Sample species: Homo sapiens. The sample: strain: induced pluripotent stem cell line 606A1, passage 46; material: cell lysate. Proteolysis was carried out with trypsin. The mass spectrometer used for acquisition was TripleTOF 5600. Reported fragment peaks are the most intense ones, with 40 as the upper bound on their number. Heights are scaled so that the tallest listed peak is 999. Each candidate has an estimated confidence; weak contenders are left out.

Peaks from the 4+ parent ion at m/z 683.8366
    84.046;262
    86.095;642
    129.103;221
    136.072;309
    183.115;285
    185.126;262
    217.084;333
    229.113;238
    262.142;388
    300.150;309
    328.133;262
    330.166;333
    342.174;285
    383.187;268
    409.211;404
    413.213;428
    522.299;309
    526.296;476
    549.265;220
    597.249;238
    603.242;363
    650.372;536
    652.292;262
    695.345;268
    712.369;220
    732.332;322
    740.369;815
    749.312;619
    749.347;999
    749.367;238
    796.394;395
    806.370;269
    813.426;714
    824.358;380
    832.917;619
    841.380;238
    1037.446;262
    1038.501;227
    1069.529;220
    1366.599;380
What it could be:
1. LNNALGEEVEALISELC(+57.02)KPNEFDK: strong, 90%
Calculated mass: 2731.3375 Da
Precursor mass error: -7.4 ppm
Intensity explained: 45%
Taxon: Homo sapiens
Precursor neutral mass: 2731.317 Da
Assignments:
- 86.095: imm. L/I
- 129.103: y1-H2O
- 262.142: y2
- 330.166: internal ISE
- 342.174: b3
- 409.211: y3
- 413.213: b4
- 526.296: b5
- 603.242: internal PNEFD
- 652.292: y5
- 695.345: b7-NH3
- 712.369: b7
- 732.332: y6-NH3
- 740.369: y12++
- 749.347: y6
- 1069.529: b10